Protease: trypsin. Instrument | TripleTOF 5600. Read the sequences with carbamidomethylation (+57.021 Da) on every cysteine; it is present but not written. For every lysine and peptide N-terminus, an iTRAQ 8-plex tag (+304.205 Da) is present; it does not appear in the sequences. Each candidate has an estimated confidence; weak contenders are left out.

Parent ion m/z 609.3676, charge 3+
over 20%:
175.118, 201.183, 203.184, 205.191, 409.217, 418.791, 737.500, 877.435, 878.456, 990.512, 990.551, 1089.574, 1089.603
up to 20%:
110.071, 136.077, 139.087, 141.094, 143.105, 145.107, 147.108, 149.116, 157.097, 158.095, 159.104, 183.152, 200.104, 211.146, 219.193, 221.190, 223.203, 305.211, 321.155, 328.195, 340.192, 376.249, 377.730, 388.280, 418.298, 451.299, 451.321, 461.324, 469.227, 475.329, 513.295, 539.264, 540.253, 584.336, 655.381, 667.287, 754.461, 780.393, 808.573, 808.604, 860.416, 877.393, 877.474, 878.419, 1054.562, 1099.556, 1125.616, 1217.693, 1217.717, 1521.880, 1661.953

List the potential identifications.
1. KVLPLEEAYR 0.99

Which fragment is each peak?
y(1) at 175.118; y(3) at 409.217; y(5) at 667.287; y(6) at 780.393; y(7) at 877.435; y(8) at 990.512; y(9) at 1089.603; b(1) at 737.500; b(2)^2 at 418.791; b(3)^2 at 475.329; y(1)-NH3 at 158.095; y(2)-NH3 at 321.155; y(7)-NH3 at 860.416; a(2) at 808.573; int. PLEE at 469.227; immonium Y at 136.077; tag ion at 305.211

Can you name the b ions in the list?
b1, b2 and b3.